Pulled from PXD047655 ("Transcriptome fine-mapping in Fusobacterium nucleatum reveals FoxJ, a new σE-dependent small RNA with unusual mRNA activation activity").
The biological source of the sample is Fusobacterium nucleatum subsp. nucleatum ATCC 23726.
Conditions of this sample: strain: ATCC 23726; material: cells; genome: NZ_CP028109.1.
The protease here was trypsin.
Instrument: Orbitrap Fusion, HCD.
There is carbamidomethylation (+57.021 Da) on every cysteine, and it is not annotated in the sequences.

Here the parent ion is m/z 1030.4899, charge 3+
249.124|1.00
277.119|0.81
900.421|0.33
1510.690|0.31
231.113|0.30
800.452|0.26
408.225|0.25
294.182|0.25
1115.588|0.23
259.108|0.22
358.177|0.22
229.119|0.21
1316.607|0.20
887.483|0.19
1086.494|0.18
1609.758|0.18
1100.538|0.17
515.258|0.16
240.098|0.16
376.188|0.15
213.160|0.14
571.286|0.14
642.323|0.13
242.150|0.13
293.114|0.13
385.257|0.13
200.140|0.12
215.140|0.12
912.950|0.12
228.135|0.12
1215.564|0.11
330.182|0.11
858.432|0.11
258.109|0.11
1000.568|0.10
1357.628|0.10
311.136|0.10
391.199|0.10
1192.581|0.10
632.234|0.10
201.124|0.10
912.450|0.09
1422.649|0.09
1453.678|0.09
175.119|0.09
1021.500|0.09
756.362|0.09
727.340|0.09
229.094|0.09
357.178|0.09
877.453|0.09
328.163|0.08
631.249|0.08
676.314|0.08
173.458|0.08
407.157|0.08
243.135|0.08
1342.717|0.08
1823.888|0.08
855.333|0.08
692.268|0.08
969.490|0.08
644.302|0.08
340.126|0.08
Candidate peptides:
- EFVEQNNYEITIVGHTDSIGSNAYNFK | secure, 99%
Modifications: none
Calculated monoisotopic mass: 3088.4414 Da
Precursor mass error: +2.1 ppm
Intensity explained: 65%
Bonds covered: 15 of 26
Protein match: OmpA family protein (HMPREF0397_2105, D5RFX0)
Species: Fusobacterium nucleatum
Observed mass: 3088.448 Da
Order taken from the database: E1-F2, E4-I10, T11-I12, S18-I19, G20-S21, F26-K27
Labelled peaks:
- 294.182: y2
- 408.225: y3
- 571.286: y4
- 642.323: y5
- 756.362: y6
- 900.421: y8
- 1100.538: y10
- 1215.564: y11
- 1316.607: y12
- 1453.678: y13
- 727.340: y13++
- 1510.690: y14
- 1609.758: y15
- 1823.888: y17
- 912.450: y17++
- 1357.628: y24++
- 277.119: b2
- 376.188: b3
- 391.199: y3-NH3
- 259.108: b2-H2O
- 358.177: b3-H2O
- 249.124: a2
- 201.124: SI internal
- 213.160: IV internal
- 215.140: IT internal
- 229.094: NN internal
- 229.119: VE internal
- 240.098: EQ-H2O internal
- 243.135: EI internal
- 258.109: EQ internal
- 293.114: YE internal
- 357.178: VEQ internal
- 407.157: NYE internal
- 912.950: y17++ iso1